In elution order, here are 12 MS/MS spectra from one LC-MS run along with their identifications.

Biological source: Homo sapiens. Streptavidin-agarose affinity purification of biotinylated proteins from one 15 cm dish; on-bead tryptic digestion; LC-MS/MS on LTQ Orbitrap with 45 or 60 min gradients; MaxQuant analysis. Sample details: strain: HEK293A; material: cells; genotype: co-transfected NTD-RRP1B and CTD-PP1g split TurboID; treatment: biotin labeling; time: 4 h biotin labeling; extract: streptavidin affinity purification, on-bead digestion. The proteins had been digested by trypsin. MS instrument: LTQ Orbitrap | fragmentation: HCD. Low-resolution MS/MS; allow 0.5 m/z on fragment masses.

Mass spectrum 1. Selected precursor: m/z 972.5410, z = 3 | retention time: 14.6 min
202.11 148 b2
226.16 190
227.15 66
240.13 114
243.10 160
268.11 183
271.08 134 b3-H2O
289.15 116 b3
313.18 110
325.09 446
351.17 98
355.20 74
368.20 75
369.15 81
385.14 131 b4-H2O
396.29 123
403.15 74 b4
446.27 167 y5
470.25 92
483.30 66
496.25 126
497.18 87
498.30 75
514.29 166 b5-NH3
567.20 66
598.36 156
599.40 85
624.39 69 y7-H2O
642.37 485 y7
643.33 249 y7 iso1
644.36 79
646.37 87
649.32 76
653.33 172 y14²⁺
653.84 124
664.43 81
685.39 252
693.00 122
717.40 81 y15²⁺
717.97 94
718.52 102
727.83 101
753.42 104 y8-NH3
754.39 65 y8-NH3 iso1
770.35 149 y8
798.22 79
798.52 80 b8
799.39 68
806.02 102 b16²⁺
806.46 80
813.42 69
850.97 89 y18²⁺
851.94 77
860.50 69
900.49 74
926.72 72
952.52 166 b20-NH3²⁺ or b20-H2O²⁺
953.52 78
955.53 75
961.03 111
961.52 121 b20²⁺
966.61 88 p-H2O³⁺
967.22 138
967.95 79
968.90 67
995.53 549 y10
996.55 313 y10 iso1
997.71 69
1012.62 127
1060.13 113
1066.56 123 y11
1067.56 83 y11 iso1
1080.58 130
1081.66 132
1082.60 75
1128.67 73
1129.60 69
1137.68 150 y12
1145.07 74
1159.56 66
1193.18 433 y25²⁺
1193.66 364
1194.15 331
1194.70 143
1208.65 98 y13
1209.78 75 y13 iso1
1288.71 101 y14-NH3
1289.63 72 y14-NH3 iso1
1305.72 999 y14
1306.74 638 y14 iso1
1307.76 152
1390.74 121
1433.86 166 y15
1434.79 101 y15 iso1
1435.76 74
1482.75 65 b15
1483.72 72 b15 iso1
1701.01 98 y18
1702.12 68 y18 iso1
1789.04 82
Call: NSSNKPAVTTKSPAVKPAAAPKQPVGGGQK
Reliability: firm
Next best: nothing close
Mass error: +0.8 ppm | Source protein: Nucleolar and coiled-body phosphoprotein 1 (NOLC1, Q14978) | Order taken from the database: N1-S2, P6-V8, T9-S12, P13-V15, P21-K22, P24-V25, G26-K30

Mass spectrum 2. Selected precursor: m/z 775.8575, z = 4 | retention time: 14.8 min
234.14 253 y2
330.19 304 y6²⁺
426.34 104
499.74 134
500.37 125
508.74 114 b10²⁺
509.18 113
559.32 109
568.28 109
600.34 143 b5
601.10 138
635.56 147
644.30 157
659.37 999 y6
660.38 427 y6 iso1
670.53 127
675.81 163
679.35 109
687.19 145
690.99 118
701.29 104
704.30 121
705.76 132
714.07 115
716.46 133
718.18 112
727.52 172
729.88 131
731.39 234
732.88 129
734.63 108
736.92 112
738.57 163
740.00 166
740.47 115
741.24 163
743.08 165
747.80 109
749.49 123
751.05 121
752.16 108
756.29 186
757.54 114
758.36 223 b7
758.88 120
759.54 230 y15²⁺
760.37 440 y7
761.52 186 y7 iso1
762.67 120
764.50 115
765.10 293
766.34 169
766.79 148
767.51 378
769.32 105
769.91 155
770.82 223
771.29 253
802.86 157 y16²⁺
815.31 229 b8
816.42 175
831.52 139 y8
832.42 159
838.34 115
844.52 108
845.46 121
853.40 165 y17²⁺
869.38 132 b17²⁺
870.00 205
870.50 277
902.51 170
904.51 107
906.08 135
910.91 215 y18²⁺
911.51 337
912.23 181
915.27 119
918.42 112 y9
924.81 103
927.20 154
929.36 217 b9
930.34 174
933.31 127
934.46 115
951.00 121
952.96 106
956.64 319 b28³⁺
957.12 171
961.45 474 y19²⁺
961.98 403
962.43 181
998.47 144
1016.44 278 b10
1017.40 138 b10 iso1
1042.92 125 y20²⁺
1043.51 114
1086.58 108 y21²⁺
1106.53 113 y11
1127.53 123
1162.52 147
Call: EGREQGTGNSYTDTSGPKETSSATPGRDSK
Reliability: firm
Next best: nothing close
Mass error: +1.0 ppm | Source protein: AF4/FMR2 family member 4 (AFF4, Q9UHB7) | Order taken from the database: E1-Q5, G6-T7, G16-P17, K18-E19, T20-S21, P25-D28, S29-K30

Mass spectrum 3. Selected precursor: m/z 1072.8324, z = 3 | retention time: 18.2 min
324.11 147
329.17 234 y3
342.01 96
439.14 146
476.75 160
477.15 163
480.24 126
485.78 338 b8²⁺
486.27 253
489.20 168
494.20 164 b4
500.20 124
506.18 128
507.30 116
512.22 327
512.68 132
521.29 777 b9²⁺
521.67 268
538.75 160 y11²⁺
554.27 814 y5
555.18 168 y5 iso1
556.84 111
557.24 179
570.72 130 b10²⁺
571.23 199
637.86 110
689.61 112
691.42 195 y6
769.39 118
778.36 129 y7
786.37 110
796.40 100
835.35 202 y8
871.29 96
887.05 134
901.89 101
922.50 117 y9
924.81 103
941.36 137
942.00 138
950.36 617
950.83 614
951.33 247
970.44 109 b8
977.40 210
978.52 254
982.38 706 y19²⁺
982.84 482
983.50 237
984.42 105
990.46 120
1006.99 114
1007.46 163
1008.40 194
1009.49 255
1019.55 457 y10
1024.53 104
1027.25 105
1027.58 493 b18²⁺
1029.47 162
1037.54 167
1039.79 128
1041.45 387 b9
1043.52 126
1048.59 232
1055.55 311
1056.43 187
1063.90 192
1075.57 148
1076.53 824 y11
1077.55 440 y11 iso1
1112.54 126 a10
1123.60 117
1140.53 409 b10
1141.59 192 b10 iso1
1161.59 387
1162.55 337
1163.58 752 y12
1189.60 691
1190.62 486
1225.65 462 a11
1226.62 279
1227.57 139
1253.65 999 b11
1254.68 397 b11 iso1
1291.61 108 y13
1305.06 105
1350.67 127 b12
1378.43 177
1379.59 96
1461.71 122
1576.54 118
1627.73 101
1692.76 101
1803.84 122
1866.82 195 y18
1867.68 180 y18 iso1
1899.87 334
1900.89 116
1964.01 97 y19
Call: AHREM[Oxidation]LESAVLPPEDM[Oxidation]SQSGPSGSHPQGPR
Reliability: firm
Next best: nothing close
Mass error: +0.9 ppm | Source protein: Ribosomal RNA processing protein 1 homolog B (RRP1B, Q14684) | Order taken from the database: A1-E4, M5-S8, P13-S17, P26-Q27, G28-R30

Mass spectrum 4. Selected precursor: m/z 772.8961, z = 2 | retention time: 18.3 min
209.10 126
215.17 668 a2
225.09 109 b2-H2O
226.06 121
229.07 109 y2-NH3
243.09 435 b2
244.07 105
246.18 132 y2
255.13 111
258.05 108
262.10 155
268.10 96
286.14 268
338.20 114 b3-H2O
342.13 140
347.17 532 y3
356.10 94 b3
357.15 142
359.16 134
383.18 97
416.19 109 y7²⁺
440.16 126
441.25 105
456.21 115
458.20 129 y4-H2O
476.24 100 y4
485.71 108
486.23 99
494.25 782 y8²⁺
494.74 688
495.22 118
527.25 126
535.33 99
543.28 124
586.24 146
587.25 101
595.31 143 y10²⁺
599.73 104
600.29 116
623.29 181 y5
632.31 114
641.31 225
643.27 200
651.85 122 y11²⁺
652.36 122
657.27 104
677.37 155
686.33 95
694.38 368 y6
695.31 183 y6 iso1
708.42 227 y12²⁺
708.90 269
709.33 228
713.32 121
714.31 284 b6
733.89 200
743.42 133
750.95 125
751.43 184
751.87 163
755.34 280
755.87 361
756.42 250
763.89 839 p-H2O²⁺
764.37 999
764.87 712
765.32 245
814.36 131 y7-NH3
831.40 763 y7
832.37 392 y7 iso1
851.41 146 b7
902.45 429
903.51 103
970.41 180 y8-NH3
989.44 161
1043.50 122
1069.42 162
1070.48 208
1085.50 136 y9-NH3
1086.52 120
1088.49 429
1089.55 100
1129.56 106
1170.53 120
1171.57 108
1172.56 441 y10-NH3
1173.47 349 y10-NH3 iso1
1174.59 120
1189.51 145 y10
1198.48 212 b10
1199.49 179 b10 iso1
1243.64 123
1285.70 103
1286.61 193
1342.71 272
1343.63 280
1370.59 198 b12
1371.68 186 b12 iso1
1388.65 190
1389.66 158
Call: EILSDRHAFETAR
Reliability: firm
Next best: nothing close
Mass error: +2.2 ppm | Source protein: Serine/threonine-protein phosphatase 1 regulatory subunit 10 (PPP1R10, Q96QC0) | Order taken from the database: S4-D5

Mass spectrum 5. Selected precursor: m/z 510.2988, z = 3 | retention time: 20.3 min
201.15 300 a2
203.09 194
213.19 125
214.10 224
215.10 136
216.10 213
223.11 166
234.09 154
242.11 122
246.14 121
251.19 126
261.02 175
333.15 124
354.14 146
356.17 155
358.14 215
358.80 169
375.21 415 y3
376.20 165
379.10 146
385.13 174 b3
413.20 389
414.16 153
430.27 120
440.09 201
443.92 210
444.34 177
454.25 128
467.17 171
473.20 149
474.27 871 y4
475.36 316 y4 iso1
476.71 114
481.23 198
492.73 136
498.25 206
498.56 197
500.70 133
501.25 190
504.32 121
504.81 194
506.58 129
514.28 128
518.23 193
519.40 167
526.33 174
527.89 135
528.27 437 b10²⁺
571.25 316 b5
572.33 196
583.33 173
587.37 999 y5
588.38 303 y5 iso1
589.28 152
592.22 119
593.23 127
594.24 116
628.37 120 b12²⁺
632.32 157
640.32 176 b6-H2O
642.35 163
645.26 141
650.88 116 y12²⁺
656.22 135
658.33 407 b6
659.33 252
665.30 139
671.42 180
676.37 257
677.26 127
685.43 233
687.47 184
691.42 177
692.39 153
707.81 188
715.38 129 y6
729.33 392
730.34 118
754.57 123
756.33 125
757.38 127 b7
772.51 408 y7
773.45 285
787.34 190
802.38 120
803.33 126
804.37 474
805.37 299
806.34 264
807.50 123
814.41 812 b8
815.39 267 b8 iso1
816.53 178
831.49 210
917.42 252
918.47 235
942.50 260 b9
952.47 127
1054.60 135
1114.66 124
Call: EVRADSVGKLVTVR
Reliability: firm
Next best: nothing close
Mass error: +0.8 ppm | Source protein: DNA replication licensing factor MCM7 (MCM7, P33993) | Order taken from the database: E1-V2, A4-D5, V13-R14

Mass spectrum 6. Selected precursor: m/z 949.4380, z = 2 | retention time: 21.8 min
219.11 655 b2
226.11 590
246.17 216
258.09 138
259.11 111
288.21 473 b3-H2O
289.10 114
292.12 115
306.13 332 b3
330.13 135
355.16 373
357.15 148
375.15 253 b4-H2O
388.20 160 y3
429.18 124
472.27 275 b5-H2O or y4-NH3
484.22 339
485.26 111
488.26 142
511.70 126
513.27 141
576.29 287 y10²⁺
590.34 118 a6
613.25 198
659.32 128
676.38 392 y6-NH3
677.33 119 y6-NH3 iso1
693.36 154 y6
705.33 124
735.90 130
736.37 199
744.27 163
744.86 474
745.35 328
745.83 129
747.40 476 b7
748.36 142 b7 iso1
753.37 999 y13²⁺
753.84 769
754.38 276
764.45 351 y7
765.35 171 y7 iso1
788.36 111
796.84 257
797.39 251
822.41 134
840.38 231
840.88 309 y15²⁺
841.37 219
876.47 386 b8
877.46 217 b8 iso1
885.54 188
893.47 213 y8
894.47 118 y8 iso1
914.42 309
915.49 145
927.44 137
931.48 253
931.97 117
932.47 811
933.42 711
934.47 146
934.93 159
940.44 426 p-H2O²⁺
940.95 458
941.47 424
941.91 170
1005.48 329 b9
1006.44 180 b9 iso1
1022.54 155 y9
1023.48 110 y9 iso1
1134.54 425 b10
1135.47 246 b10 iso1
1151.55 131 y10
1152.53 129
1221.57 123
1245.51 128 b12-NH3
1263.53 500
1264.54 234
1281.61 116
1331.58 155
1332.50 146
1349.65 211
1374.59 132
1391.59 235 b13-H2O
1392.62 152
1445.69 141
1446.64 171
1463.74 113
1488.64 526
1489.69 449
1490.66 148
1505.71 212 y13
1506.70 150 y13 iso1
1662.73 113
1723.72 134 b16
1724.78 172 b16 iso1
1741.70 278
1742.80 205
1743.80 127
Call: AFSSPQEEEEAGFTGRR
Reliability: firm
Next best: nothing close
Mass error: +0.6 ppm | Source protein: Elongin-A (ELOA, Q14241) | Order taken from the database: A1-F2, P5-E7, G12-T14, G15-R16

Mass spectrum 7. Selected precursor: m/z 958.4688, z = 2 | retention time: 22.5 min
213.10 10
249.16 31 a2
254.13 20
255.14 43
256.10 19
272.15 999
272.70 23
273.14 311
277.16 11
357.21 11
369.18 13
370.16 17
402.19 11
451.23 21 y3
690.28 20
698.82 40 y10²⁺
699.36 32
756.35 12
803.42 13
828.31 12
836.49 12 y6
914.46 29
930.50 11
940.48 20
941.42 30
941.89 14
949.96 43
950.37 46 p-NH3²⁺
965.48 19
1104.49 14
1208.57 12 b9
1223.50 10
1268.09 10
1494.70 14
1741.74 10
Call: YIQDFQREKQEFER
Reliability: good
Next best: nothing close
Mass error: +0.3 ppm | Source protein: Nucleolar transcription factor 1 (UBTF, P17480) | Order taken from the database: Y1-D4, F5-E8, Q10-E11, F12-R14

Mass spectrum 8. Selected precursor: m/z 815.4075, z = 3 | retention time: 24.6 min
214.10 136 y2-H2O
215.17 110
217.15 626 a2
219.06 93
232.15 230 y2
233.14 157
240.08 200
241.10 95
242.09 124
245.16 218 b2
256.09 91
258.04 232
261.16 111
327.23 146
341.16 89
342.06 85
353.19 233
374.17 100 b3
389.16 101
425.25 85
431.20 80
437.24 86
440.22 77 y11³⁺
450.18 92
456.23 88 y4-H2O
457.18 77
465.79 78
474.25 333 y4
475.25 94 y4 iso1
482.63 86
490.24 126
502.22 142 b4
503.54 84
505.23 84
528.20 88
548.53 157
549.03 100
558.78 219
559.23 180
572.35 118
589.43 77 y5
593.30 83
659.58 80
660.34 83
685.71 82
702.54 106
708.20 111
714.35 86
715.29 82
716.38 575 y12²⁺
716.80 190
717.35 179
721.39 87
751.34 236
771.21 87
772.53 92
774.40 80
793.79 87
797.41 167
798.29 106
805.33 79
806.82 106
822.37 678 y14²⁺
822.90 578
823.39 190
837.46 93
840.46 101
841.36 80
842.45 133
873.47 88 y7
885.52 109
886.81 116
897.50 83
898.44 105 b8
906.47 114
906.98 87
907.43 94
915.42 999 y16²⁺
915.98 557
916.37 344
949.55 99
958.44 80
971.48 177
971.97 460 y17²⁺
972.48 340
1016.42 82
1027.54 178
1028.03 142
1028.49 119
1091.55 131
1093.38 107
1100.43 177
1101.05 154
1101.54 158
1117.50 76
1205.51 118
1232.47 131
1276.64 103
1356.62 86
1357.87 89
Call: LMEQLGEPDLSDKDRKDLEGR
Reliability: firm
Next best: nothing close
Mass error: -0.3 ppm | Source protein: Acetyl-CoA carboxylase 2 (ACACB, O00763) | Order taken from the database: L1-M2, G6-E7, S11-D14, R15-K16, L18-E19, G20-R21

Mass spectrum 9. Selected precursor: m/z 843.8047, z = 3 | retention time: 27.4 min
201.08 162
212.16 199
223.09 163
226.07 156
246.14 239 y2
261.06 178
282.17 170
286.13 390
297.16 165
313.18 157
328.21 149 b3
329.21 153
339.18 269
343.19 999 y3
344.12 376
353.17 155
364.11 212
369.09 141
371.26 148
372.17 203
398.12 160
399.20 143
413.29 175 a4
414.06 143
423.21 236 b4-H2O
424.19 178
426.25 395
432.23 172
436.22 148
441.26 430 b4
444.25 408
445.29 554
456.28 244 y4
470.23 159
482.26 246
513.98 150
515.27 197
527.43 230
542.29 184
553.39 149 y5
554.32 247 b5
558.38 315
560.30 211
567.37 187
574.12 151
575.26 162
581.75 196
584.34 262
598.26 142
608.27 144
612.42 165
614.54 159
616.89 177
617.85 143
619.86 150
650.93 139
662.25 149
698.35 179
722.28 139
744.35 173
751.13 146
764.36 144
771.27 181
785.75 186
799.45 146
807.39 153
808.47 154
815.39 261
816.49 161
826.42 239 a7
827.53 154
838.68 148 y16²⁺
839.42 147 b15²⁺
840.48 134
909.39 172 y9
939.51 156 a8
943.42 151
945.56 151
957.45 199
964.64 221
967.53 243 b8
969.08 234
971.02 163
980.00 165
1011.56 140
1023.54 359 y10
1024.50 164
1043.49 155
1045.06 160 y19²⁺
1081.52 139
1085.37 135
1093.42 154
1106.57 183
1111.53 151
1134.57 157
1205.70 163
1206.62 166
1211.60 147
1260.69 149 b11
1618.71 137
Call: AQKLLHYLGHVM[Oxidation]VNGPTTPIPVK
Reliability: firm
Next best: nothing close
Mass error: -0.6 ppm | Source protein: Pyruvate carboxylase, mitochondrial (PC, P11498) | Order taken from the database: A1-K3, H6-Y7, G9-V11, M12-V13, P16-T18, V22-K23

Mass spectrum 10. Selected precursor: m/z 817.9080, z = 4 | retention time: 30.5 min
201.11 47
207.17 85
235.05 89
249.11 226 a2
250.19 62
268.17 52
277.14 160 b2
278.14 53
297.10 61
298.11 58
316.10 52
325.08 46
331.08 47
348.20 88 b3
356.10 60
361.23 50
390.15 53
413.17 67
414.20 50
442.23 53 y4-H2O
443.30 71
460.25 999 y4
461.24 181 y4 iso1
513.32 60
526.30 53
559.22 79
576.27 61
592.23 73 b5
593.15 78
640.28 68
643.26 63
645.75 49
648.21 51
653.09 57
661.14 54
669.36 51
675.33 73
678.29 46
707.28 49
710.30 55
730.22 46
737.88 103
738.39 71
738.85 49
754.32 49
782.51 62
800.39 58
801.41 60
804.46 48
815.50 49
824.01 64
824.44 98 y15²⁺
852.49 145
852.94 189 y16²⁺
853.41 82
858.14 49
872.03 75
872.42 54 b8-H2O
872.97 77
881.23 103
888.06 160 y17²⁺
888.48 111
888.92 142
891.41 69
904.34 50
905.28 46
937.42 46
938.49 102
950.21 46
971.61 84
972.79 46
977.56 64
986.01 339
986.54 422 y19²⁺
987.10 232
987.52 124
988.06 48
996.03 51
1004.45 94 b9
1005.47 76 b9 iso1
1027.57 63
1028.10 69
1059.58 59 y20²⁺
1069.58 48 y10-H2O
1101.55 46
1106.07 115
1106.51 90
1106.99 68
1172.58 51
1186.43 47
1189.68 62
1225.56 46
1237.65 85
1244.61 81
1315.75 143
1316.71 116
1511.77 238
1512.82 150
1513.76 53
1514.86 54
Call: IYAEDPSNNFM[Oxidation]PVAGPLVHLSTPRADPSTR
Reliability: good
Next best: nothing close
Mass error: +1.4 ppm | Source protein: Methylcrotonoyl-CoA carboxylase subunit alpha, mitochondrial (MCCC1, Q96RQ3) | Order taken from the database: I1-Y2, E4-D5, P6-N9, P12-V13, P16-D26, P27-R30

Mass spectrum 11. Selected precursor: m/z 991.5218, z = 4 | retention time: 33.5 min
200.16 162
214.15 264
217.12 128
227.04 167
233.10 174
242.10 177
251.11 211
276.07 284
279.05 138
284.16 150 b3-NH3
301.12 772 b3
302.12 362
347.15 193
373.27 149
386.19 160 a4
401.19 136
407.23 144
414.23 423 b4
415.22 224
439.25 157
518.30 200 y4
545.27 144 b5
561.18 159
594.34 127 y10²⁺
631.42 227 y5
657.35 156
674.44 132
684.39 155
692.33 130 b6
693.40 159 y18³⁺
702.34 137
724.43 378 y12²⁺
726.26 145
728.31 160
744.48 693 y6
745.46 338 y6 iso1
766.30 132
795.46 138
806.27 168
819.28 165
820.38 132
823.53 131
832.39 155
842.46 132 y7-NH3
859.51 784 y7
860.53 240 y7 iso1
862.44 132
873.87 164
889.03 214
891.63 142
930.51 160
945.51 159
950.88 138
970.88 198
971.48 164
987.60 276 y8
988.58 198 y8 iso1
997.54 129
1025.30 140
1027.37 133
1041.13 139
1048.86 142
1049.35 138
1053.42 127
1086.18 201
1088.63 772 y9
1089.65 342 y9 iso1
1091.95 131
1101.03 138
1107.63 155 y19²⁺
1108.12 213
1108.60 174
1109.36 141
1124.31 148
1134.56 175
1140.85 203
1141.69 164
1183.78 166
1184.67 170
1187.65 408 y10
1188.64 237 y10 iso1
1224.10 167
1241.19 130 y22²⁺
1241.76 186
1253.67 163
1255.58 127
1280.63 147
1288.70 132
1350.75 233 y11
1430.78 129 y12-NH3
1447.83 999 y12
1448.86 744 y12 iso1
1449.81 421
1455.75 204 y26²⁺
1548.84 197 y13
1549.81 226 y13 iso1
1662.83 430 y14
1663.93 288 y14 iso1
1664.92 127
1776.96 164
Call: TAQIMFQAYGDKQGPLHGMLINTPYVTKDLLQSKR
Reliability: firm
Next best: nothing close
Mass error: +0.9 ppm | Source protein: Acetyl-CoA carboxylase 1 (ACACA, Q13085) | Order taken from the database: T1-Q3, Q7-Y9, G10-Q13, G14-L16, G18-I21, Q32-R35

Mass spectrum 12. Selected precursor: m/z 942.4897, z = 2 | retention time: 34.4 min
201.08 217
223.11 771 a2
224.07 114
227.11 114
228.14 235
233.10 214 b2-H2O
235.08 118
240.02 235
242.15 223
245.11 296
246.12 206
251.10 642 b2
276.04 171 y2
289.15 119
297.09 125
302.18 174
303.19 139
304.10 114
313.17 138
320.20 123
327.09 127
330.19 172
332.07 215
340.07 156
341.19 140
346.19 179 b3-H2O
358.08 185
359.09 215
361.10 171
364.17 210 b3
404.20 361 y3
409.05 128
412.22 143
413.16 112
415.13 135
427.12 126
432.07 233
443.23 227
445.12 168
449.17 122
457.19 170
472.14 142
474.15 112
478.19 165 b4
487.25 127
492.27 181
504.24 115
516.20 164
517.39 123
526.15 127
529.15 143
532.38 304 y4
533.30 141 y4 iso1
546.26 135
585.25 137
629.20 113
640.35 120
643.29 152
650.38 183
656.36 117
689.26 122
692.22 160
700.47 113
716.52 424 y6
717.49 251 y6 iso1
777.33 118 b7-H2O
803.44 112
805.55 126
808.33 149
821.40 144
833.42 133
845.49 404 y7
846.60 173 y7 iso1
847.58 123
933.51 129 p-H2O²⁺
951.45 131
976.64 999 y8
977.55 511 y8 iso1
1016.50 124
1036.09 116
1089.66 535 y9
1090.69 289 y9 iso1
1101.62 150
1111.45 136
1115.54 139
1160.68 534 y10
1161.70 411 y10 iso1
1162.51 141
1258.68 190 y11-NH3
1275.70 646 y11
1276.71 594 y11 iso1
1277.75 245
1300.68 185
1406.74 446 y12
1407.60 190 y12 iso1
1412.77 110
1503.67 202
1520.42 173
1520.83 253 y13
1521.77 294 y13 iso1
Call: SYLNMDAIMEAIKKTR
Reliability: firm
Next best: nothing close
Mass error: +0.2 ppm | Source protein: Propionyl-CoA carboxylase alpha chain, mitochondrial (PCCA, P05165) | Order taken from the database: S1-Y2, A11-I12, T15-R16